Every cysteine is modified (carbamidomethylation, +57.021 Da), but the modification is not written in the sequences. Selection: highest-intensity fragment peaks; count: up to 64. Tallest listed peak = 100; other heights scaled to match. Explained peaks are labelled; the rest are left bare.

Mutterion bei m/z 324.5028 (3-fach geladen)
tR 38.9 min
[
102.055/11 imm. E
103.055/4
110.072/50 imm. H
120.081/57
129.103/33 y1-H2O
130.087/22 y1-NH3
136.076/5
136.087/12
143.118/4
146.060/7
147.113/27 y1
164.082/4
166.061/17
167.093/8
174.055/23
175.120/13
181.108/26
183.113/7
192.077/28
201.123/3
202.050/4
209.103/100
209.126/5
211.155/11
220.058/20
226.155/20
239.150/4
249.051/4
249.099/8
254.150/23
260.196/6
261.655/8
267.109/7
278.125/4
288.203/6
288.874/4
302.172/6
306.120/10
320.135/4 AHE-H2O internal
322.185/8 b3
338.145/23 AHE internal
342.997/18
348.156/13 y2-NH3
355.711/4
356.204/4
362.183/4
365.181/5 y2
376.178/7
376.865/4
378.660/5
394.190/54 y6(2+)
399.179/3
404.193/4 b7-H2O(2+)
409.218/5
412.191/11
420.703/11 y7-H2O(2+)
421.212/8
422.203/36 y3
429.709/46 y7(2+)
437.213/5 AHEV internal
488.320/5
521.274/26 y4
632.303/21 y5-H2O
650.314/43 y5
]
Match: LAHEVGW[+31.9898]K (confidence 90%)
PTMs: dioxidation on W7; Formula: C44H66N12O13; Precursor error: -0.7 ppm; Cleavages seen: 7 of 7; Taxon: Homo sapiens; Residues the ladder does not order: none

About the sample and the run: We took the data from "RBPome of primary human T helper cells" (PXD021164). The specimen is from Homo sapiens. Experimental condition: material: CD4+ T helper cells (TH0 culture); treatment: UV crosslinking; extract: oligo-dT RNA interactome capture eluate, RNase treated. The proteins had been digested by trypsin. Mass spectrometer: Q Exactive HF. Fragmentation method: HCD.